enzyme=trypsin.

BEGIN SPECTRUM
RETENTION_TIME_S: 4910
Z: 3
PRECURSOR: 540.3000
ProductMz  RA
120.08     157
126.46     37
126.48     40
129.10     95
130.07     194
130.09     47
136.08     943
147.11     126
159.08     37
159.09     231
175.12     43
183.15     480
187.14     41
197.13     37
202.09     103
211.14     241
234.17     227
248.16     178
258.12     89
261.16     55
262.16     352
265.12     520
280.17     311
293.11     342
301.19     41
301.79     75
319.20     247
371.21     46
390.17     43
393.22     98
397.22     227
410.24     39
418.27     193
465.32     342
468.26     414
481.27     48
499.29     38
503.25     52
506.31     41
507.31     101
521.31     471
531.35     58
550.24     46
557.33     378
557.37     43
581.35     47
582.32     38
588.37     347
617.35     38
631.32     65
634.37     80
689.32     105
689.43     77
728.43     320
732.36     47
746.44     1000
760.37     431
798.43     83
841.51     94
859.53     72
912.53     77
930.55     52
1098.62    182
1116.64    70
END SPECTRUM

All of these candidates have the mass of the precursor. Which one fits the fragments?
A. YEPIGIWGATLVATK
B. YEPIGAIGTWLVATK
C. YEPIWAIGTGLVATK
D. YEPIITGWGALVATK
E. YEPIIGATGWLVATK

Selected: C, YEPIWAIGTGLVATK.

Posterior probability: 99%
Labelled peaks:
- y1-H2O, 129.10
- y1-NH3, 130.09
- Y immonium, 136.08
- y1, 147.11
- internal GT, 159.08
- W immonium, 159.09
- internal PI-CO, 183.15
- internal PI, 211.14
- y2, 248.16
- internal WA, 258.12
- a2, 265.12
- b2, 293.11
- y3-H2O, 301.19
- y3, 319.20
- internal IWA, 371.21
- b3, 390.17
- internal PIW, 397.22
- y4, 418.27
- internal PIWA, 468.26
- b4, 503.25
- y5, 531.35
- internal PIWAI, 581.35
- y6, 588.37
- y7, 689.43
- y14++, 728.43
- y8, 746.44
- b6, 760.37
- y9-H2O, 841.51
- y9, 859.53
- y10-H2O, 912.53
- y10, 930.55
- y11-H2O, 1098.62
- y11, 1116.64